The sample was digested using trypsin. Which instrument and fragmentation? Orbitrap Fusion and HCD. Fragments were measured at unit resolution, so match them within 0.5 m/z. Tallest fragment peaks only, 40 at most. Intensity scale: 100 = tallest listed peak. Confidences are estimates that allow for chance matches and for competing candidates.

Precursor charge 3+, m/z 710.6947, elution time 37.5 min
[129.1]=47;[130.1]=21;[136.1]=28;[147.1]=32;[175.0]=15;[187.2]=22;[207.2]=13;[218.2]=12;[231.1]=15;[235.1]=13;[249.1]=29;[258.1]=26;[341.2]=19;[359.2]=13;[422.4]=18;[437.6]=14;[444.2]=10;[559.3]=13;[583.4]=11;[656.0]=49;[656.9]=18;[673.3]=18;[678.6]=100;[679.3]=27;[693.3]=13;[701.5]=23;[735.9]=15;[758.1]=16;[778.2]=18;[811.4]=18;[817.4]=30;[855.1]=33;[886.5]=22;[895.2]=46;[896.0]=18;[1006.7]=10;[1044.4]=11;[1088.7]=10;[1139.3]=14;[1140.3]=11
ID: AN[Deamidated]ATAWLKDNPETAKEIEK (0.90)
Mods: deamidation on N2 | Chemical formula: C93H148N24O33 | Theoretical neutral mass: 2129.0641 Da | Precursor error: -0.8 ppm | Backbone bonds with an ion: 7 of 18 | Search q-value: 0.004 | Order taken from the database: A1-N2, A5-W6, K8-N10, P11-E18
Fragment assignments:
[129.1]=47 y1-H2O;[130.1]=21 ?;[136.1]=28 ?;[147.1]=32 y1;[175.0]=15 ?;[187.2]=22 b2;[207.2]=13 ?;[218.2]=12 ?;[231.1]=15 ?;[235.1]=13 ?;[249.1]=29 ?;[258.1]=26 b3;[341.2]=19 b4-H2O;[359.2]=13 b4;[422.4]=18 ?;[437.6]=14 ?;[444.2]=10 ?;[559.3]=13 ?;[583.4]=11 b11-H2O++;[656.0]=49 ?;[656.9]=18 ?;[673.3]=18 ?;[678.6]=100 ?;[679.3]=27 ?;[693.3]=13 ?;[701.5]=23 y12++;[735.9]=15 ?;[758.1]=16 y13++;[778.2]=18 ?;[811.4]=18 ?;[817.4]=30 ?;[855.1]=33 ?;[886.5]=22 y15++;[895.2]=46 ?;[896.0]=18 ?;[1006.7]=10 ?;[1044.4]=11 y9;[1088.7]=10 ?;[1139.3]=14 ?;[1140.3]=11 ?